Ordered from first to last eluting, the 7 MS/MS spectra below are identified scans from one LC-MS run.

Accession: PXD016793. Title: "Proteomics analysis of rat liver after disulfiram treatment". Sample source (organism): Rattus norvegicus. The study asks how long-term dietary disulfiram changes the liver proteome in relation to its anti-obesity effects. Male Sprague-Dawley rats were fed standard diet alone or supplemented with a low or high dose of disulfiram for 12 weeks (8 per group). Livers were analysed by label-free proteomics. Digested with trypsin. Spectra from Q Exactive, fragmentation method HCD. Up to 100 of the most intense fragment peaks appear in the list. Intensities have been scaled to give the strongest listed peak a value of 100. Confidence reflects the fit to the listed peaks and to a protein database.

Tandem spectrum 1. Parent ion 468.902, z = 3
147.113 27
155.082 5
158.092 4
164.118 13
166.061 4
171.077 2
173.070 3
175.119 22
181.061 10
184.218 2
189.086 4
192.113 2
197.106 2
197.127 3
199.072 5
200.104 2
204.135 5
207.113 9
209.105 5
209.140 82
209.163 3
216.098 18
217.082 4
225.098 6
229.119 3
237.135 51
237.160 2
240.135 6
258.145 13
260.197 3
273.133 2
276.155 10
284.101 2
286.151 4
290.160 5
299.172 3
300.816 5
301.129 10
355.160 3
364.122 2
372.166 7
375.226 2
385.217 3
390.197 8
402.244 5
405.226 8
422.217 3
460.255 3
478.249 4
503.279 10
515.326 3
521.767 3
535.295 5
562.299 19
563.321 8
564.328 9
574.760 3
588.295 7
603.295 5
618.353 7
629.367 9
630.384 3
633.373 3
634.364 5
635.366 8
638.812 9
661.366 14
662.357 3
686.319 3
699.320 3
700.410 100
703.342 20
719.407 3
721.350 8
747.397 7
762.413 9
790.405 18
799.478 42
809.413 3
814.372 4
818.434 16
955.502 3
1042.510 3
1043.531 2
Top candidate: GAAYSHAEDSIRK [good, 90%]
Neutral mass: 1403.684 Da
Fragment annotation: 147.113 = y1+; 200.104 = b3+; 478.249 = y8++; 521.767 = y9++; 603.295 = y10++; 618.353 = y5+; 638.812 = y11++; 747.397 = y6+; 818.434 = y7+; 955.502 = y8+; 1042.510 = y9+

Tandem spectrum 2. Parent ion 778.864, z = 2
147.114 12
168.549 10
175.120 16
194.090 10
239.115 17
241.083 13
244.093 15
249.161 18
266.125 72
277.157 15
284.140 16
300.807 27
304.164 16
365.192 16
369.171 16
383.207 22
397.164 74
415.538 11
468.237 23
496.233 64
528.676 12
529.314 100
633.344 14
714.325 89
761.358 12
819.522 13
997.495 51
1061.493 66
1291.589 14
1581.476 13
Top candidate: AGHMVPADQGDM[Oxidation]ALK [good, 90%]
Neutral mass: 1555.713 Da
Fragment annotation: 147.114 = y1+; 266.125 = b3+; 369.171 = a4+; 397.164 = b4+; 468.237 = a5+; 496.233 = b5+; 997.495 = y10-CH4SO+; 1061.493 = y10+; 1291.589 = y12+

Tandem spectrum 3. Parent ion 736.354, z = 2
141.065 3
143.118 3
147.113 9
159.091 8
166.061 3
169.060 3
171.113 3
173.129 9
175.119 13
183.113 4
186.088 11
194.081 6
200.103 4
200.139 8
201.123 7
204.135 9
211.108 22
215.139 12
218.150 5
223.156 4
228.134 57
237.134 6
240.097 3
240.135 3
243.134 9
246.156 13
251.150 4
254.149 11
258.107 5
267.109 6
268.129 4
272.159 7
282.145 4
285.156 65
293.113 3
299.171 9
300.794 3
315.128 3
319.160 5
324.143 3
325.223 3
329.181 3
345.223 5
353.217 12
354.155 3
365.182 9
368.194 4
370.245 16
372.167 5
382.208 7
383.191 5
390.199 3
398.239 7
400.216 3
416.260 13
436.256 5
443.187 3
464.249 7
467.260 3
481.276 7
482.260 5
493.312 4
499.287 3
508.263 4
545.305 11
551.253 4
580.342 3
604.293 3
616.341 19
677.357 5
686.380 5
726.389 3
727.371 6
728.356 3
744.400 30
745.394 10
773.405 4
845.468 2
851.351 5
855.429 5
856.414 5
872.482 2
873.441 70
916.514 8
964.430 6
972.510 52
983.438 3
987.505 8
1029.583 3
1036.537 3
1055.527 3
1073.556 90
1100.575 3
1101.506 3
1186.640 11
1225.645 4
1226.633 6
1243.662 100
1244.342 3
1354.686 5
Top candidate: ALWHLSC[Carbamidomethyl]DVADGK [good, 90%]
Neutral mass: 1470.693 Da
Fragment annotation: 147.113 = y1+; 159.091 = Imm-W; 204.135 = y2+; 319.160 = y3+; 390.199 = y4+; 508.263 = b4+; 551.253 = y10++; 604.293 = y6+; 851.351 = y8+; 964.430 = y9+; 983.438 = b8+; 1101.506 = y10+

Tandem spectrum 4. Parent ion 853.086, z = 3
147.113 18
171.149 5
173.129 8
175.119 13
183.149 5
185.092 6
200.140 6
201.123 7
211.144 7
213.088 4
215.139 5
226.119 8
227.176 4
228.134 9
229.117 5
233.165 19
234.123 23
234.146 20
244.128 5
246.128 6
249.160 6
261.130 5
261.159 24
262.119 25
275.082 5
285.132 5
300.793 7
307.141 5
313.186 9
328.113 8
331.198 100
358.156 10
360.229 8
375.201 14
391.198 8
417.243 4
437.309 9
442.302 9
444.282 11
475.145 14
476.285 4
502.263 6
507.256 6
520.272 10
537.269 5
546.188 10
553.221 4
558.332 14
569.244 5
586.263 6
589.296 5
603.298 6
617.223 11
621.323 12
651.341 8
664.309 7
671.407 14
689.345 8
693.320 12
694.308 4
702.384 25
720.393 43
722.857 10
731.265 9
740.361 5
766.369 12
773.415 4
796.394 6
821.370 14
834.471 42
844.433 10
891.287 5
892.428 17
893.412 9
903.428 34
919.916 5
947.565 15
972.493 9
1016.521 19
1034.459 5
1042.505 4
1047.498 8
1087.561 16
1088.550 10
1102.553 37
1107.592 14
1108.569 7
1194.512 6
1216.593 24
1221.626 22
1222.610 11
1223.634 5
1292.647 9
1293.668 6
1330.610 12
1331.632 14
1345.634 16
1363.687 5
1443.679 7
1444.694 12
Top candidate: YDKLTVPDDM[Oxidation]AANC[Carbamidomethyl]IYLNIPSK [firm, 99%]
Neutral mass: 2556.236 Da
Fragment annotation: 147.113 = y1+; 234.146 = y2+; 313.186 = y3-H2O+; 328.113 = int PDD; 331.198 = y3+; 391.198 = int YLN; 442.302 = int KLTV; 444.282 = y4+; 502.263 = b4-H2O+; 520.272 = b4+; 546.188 = int PDDM[Oxidation]A; 558.332 = y5+; 617.223 = int PDDM[Oxidation]AA; 621.323 = b5+; 671.407 = y6+; 702.384 = b6-H2O+; 720.393 = b6+; 834.471 = y7+; 947.565 = y8+; 1047.498 = b9+; 1107.592 = y9+; 1221.626 = y10+; 1292.647 = y11+; 1363.687 = y12+
Probable co-eluting peptide: LFVEEAIHDEFVTR, charge 2, m/z 852.93; its peaks: 175.119 = y1+; 261.159 = b2+; 360.229 = b3+; 651.341 = y5+; 689.345 = b6+; 766.369 = y6+; 903.428 = y7+; 1016.521 = y8+; 1216.593 = y10+; 1345.634 = y11+

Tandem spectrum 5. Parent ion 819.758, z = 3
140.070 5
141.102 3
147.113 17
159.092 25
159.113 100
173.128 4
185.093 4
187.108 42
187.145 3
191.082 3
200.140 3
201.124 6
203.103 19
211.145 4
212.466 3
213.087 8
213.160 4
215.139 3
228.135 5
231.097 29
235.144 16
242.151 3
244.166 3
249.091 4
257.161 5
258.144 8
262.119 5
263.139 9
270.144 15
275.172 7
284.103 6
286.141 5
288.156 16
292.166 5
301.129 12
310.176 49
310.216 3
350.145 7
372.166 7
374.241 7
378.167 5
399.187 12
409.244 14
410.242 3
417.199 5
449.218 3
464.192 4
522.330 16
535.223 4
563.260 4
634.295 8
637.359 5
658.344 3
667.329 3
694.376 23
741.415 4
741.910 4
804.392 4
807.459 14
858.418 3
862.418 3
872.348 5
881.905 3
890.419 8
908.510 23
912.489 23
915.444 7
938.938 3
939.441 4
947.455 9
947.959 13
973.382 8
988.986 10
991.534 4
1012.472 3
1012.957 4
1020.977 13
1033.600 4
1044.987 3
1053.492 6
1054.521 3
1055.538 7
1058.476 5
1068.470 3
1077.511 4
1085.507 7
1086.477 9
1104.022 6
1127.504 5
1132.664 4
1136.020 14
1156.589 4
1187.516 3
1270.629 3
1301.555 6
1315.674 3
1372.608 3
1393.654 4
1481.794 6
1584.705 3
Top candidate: VYWNAPSSAPDHVQFLATVVQK [good, 90%]
Neutral mass: 2456.252 Da
Fragment annotation: 147.113 = y1+; 159.092 = Imm-W; 235.144 = a2+; 257.161 = y2-H2O+; 258.144 = y2-NH3+; 263.139 = b2+; 275.172 = y2+; 374.241 = y3+; 449.218 = b3+; 563.260 = b4+; 634.295 = b5+; 741.415 = y13++; 741.910 = y13++ 13C; 912.489 = y17++; 1033.600 = y9+; 1132.664 = y10+; 1481.794 = y13+

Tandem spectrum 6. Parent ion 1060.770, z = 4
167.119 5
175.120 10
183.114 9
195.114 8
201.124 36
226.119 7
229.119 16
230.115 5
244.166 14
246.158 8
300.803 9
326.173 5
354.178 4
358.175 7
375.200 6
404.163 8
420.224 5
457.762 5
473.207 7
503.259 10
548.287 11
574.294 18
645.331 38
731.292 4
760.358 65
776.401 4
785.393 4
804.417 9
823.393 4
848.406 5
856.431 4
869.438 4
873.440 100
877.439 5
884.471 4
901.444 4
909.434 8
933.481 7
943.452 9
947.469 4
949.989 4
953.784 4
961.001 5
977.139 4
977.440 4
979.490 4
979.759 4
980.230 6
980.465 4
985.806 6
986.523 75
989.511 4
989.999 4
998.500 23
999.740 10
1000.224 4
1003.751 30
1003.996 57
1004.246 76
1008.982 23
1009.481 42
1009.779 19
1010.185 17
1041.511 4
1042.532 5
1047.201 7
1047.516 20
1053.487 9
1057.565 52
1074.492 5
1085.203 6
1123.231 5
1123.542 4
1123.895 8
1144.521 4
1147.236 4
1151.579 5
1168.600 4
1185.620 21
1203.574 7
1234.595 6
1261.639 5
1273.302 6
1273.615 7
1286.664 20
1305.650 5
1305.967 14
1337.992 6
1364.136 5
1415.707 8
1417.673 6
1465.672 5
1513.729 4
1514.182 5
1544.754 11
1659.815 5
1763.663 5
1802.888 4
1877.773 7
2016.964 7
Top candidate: EVPPPQQPLRPPSPAEDEKMPPYDEETQAIIDAAQEAR [firm, 99%]
Neutral mass: 4239.051 Da
Fragment annotation: 167.119 = int PP-CO; 175.120 = y1+; 195.114 = int PP; 201.124 = a2+; 226.119 = int PQ; 229.119 = b2+; 230.115 = int TQ; 246.158 = y2+; 326.173 = b3+; 354.178 = int PQQ; 358.175 = y3-NH3+; 375.200 = y3+; 420.224 = int PPPQ; 473.207 = int PPYD; 503.259 = y4+; 548.287 = int PPPQQ; 574.294 = y5+; 645.331 = y6+; 731.292 = int PPYDEE; 760.358 = y7+; 776.401 = b7+; 856.431 = b8-NH3+; 873.440 = b8+; 986.523 = b9+; 1008.982 = y18++; 1009.481 = y18++ 13C; 1057.565 = y10+; 1074.492 = y19++; 1123.231 = b30+++; 1168.600 = y11-NH3+; 1185.620 = y11+; 1273.302 = y34+++; 1286.664 = y12+; 1305.650 = y35+++; 1337.992 = y36+++; 1415.707 = y13+; 1544.754 = y14+; 1659.815 = y15+; 2016.964 = y18+

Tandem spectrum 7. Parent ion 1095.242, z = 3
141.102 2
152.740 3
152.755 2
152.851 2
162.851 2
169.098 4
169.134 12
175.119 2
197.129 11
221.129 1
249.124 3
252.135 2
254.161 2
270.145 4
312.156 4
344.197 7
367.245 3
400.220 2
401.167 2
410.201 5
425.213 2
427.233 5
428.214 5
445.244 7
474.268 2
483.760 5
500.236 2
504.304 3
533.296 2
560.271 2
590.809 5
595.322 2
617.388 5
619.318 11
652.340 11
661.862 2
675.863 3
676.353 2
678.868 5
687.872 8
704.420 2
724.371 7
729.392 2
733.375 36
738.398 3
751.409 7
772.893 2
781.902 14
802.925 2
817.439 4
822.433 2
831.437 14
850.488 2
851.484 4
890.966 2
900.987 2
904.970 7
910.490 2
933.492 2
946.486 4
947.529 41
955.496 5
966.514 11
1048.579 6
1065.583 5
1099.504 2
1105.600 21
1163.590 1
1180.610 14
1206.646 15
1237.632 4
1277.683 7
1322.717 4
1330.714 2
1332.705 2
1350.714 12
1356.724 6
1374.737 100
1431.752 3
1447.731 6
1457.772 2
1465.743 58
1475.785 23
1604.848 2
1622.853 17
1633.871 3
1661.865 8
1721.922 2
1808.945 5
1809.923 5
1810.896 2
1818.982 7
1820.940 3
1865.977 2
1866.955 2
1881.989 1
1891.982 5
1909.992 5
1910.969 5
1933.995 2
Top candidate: RPIHLSFDVDGLDPVFTPATGTPVVGGLSYR [firm, 99%]
Neutral mass: 3282.704 Da
Fragment annotation: 141.102 = int PA-CO; 169.098 = int PA; 169.134 = int PV-CO; 175.119 = y1+; 197.129 = int PV; 221.129 = int FT-CO; 249.124 = int FT; 252.135 = int TPA-H2O; 254.161 = b2+; 270.145 = int TPA; 312.156 = int DPV; 344.197 = b6-NH3++; 367.245 = b3+; 401.167 = int DGLD; 425.213 = y3+; 428.214 = int PATGT; 445.244 = int PVFT; 474.268 = y9++; 483.760 = b8++; 504.304 = b4+; 533.296 = b9++; 590.809 = b10++; 595.322 = y5+; 617.388 = b5+; 619.318 = b11++; 652.340 = y6+; 675.863 = b12++; 678.868 = y14-H2O++; 687.872 = y14++; 704.420 = b6+; 724.371 = b13-H2O++; 729.392 = y15-H2O++; 733.375 = b13++; 738.398 = y15++; 751.409 = y7+; 772.893 = b14-H2O++; 781.902 = b14++; 802.925 = y16-H2O++; 822.433 = b15-H2O++; 831.437 = b15++; 851.484 = b7+; 900.987 = y18-H2O++; 904.970 = b16++; 946.486 = b17-H2O++; 947.529 = y9+; 955.496 = b17++; 966.514 = b8+; 1048.579 = y10+; 1065.583 = b9+; 1105.600 = y11+; 1163.590 = b10-NH3+; 1180.610 = b10+; 1206.646 = y12+; 1237.632 = b11+; 1277.683 = y13+; 1322.717 = a12+; 1332.705 = b12-H2O+; 1350.714 = b12+; 1356.724 = y14-H2O+; 1374.737 = y14+; 1447.731 = b13-H2O+; 1457.772 = y15-H2O+; 1465.743 = b13+; 1475.785 = y15+; 1604.848 = y16-H2O+; 1622.853 = y16+; 1633.871 = a15+; 1661.865 = b15+; 1721.922 = y17+; 1808.945 = b16+; 1818.982 = y18+; 1881.989 = a17+; 1891.982 = b17-H2O+; 1909.992 = b17+; 1933.995 = y19+